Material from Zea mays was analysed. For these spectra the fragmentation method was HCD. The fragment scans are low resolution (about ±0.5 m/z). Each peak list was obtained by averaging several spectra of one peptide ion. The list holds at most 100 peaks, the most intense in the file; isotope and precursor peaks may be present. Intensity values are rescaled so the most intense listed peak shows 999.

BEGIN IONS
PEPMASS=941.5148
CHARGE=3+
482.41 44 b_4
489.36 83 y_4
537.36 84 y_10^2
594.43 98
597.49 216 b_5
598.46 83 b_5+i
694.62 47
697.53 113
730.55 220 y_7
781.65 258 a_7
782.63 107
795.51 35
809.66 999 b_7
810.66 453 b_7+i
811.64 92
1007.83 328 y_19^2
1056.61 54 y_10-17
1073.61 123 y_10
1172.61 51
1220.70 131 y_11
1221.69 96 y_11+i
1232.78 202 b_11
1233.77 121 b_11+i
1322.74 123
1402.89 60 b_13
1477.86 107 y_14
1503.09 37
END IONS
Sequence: RLLVDVIPPNDIGVTFDDIGALENVK, 90%
Mods: none
Chemical formula: C127H208N32O40
Calculated mass: 2821.5226 Da